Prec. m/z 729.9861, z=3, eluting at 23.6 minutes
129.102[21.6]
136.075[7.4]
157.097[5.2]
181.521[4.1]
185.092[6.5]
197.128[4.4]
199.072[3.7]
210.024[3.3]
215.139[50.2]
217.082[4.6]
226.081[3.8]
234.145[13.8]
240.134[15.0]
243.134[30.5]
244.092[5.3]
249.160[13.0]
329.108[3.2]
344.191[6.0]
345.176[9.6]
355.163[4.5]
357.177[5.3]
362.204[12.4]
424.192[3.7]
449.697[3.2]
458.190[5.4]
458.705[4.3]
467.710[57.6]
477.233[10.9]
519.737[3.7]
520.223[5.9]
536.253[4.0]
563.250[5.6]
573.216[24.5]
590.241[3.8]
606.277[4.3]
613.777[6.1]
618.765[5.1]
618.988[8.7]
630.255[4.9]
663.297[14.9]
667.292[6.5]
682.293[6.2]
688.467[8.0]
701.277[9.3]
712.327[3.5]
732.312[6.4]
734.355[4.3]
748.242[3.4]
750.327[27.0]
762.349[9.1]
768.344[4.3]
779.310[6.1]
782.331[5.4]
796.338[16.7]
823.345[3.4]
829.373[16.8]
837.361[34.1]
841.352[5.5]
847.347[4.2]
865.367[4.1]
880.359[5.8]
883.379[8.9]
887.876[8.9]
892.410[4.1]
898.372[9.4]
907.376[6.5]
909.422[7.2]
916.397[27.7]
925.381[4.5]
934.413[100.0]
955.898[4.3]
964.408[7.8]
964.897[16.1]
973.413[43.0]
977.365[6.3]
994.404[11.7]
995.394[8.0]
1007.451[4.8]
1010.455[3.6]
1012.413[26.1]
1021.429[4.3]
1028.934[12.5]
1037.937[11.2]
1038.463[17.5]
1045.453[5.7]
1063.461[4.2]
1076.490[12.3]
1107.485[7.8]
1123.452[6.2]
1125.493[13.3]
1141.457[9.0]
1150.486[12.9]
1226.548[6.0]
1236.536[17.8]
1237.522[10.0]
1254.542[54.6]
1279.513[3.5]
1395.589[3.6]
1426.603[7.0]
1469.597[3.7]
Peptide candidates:
1. LENGPNHFESEPSSGEDQKS, 99%
Modifications: none | Elemental formula: C90H134N26O38 | Theoretical neutral mass: 2186.9352 Da | Precursor mass error: +0.6 ppm | Intensity explained: 70% | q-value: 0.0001 | From protein: Sister chromatid cohesion protein 1 (KIW84_050274, A0A9D4WI47) | Protein's organism: Pisum sativum
Interpreted peaks:
234.145,y2
362.204,y3
477.233,y4
606.277,y5
663.297,y6
750.327,y7
837.361,y8
934.413,y9
467.710,y9²⁺
1063.461,y10
1150.486,y11
1279.513,y12
1426.603,y13
782.331,y14²⁺
887.876,y16²⁺
916.397,y17²⁺
973.413,y18²⁺
1037.937,y19²⁺
243.134,b2
357.177,b3
762.349,b7
909.422,b8
1038.463,b9
519.737,b9²⁺
1125.493,b10
563.250,b10²⁺
1254.542,b11
344.191,y3-H2O
345.176,y3-NH3
732.312,y7-H2O
458.705,y9-H2O²⁺
1045.453,y10-H2O
907.376,y17-H2O²⁺
964.408,y18-H2O²⁺
964.897,y18-NH3²⁺
1028.934,y19-H2O²⁺
1021.429,b9-NH3
1107.485,b10-H2O
1236.536,b11-H2O
1237.522,b11-NH3
618.765,b11-H2O²⁺
667.292,b12-H2O²⁺
847.347,b16-H2O²⁺
215.139,a2
734.355,a7
1226.548,a11
157.097,int PS-CO
185.092,int PS
199.072,int ES-H2O
217.082,int ES
226.081,int EN-H2O
244.092,int EN
458.190,int PSSGE
573.216,int PSSGED

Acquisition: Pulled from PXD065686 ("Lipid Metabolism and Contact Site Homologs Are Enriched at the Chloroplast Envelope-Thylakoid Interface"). The sample material stems from Lathyrus oleraceus. Protease: trypsin. Analysis was carried out on Orbitrap Eclipse.